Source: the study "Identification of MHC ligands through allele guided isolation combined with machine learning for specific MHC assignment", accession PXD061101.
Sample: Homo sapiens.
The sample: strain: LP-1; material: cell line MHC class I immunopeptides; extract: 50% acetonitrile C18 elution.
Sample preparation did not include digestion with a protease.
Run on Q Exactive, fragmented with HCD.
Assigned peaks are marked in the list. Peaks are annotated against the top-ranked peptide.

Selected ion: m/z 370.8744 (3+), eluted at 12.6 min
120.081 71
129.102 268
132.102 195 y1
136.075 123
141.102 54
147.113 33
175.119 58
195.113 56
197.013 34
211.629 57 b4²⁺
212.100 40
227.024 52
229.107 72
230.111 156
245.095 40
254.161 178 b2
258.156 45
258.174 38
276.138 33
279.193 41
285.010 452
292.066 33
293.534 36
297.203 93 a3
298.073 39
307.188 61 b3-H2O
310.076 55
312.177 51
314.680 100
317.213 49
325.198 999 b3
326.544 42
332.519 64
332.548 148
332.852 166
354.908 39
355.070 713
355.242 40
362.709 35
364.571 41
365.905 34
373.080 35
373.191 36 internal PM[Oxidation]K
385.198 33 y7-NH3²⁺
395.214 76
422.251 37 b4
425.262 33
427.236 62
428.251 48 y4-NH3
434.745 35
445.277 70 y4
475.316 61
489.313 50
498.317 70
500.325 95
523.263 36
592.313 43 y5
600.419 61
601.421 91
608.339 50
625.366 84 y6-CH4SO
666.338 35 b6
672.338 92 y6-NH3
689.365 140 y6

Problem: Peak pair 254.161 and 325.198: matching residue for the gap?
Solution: Subtraction gives 71.037, which matches the residue mass of alanine (A) (71.037).

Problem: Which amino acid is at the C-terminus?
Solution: That is leucine or isoleucine (L/I).

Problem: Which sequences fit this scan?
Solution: RPAPPM[Oxidation]KGQL (confidence 99%)

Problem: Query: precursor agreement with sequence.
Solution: Calc. m/z 370.8745, error -0.2 ppm.

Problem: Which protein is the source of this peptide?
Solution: Large ribosomal subunit protein mL52 (MRPL52, Q86TS9), residues 55 to 64.

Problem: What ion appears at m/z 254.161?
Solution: The ion at m/z 254.161 is b2, corresponding to the first 2 residues (RP), charge 1+.

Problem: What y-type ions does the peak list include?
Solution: y1, y4, y5 and y6.